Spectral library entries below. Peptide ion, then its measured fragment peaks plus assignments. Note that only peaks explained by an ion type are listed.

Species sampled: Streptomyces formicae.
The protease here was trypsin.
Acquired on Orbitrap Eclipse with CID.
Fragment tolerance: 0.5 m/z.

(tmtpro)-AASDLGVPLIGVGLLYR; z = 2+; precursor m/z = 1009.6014
348.19=2% [a1]
376.20=8% [b1]
447.32=6% [b2]
534.34=4% [b3]
649.34=38% [b4]
650.26=2% [b4 13C]
720.50=2% [y6]
762.47=13% [b5]
777.51=18% [y7]
778.42=2% [y7 13C]
819.46=22% [b6]
820.54=2% [b6 13C]
890.52=16% [y8 or a7]
918.52=77% [b7]
919.54=7% [b7 13C]
1000.60=3% [p-H2O^2]
1083.69=3% [y10-NH3]
1100.71=100% [y10]
1101.77=18% [y10 13C]
1128.62=7% [b9]
1199.68=5% [y11]
1241.73=9% [b10]
1256.76=28% [y12]
1257.76=6% [y12 13C]
1298.71=2% [b11]
1369.84=57% [y13]
1397.80=6% [b12]
1454.94=2% [b13]
1484.88=7% [y14]
1485.78=1% [y14 13C]
1567.89=2% [b14]
1571.90=17% [y15]
1572.93=3% [y15 13C]
1642.95=20% [y16]
1643.93=6% [y16 13C]
1680.98=3% [b15]
1844.01=2% [b16]
P(correct): 99%